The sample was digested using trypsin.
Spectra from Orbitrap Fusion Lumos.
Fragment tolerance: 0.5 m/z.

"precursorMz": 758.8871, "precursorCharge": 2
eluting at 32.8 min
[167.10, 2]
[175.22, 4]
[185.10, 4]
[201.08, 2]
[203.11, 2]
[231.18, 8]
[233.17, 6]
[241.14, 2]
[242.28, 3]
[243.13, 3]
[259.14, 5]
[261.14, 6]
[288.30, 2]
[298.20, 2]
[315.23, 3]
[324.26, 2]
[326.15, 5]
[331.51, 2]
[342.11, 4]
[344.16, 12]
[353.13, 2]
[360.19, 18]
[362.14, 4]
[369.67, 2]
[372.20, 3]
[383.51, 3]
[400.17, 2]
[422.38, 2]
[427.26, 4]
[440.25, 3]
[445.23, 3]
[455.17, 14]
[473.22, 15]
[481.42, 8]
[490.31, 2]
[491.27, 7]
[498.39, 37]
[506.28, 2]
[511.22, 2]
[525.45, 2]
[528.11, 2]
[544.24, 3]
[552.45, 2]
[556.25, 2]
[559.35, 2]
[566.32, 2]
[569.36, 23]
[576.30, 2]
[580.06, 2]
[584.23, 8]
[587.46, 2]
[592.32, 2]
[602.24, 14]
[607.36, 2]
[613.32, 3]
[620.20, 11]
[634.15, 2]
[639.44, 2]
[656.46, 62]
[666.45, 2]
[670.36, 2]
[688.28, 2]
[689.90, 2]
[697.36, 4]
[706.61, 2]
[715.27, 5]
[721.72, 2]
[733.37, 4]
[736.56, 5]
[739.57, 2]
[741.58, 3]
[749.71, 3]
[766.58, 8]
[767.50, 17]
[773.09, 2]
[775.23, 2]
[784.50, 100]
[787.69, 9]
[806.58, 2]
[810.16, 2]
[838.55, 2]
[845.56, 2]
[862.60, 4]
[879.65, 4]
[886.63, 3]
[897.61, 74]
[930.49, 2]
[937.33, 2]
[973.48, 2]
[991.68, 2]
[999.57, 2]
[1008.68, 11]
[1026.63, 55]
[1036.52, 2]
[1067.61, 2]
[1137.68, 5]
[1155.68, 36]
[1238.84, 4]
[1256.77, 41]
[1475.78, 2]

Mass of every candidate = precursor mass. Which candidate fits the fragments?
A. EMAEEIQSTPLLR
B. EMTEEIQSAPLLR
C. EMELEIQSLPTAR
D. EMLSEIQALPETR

(B)
Count of matched b and y ions: 6 for A, 15 for B, 3 for C and 4 for D.

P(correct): 99%
Interpreted peaks:
- 175.22: y1
- 288.30: y2
- 498.39: y4
- 569.36: y5
- 656.46: y6
- 784.50: y7
- 897.61: y8
- 1026.63: y9
- 1155.68: y10
- 1256.77: y11
- 261.14: b2
- 362.14: b3
- 491.27: b4
- 620.20: b5
- 733.37: b6
- 481.42: y4-NH3
- 639.44: y6-NH3
- 766.58: y7-H2O
- 767.50: y7-NH3
- 879.65: y8-H2O
- 1008.68: y9-H2O
- 1137.68: y10-H2O
- 243.13: b2-H2O
- 344.16: b3-H2O
- 473.22: b4-H2O
- 602.24: b5-H2O
- 715.27: b6-H2O
- 233.17: a2
- 592.32: a5